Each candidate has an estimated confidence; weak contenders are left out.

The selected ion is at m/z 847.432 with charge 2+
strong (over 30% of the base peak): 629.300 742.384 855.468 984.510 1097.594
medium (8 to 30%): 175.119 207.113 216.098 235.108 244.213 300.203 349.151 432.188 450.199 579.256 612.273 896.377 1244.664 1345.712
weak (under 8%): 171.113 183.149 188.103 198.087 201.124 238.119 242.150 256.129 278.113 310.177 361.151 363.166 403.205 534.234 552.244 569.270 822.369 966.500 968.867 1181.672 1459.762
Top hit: AYNTFIELLPENNR (0.99)
PTMs: none
Calculated monoisotopic mass: 1692.8471 Da
Cleavages seen: 10 of 13
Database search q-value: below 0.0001
Observed mass: 1692.849 Da
Stretches of unproven order: A1-Y2, P10-E11
Annotated peaks: 175.119 [y(1)] | 188.103 [int(NT-CO)] | 198.087 [int(NT-H2O)] | 207.113 [a(2)] | 216.098 [int(NT)] | 235.108 [b(2)] | 278.113 [int(YN)] | 349.151 [b(3)] | 363.166 [int(NTF)] | 403.205 [y(3)] | 432.188 [b(4)-H2O] | 450.199 [b(4)] | 579.256 [b(5)-H2O] | 612.273 [y(5)-NH3] | 629.300 [y(5)] | 742.384 [y(6)] | 822.369 [b(7)-NH3] | 855.468 [y(7)] | 966.500 [y(8)-H2O] | 984.510 [y(8)] | 1097.594 [y(9)] | 1244.664 [y(10)] | 1345.712 [y(11)] | 1459.762 [y(12)]

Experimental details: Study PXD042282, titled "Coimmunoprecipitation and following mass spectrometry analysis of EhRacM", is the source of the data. The biological material was derived from Entamoeba histolytica HM-1:IMSS. The protein sample was treated with trypsin for digestion. Analysis was carried out on Orbitrap Fusion Lumos.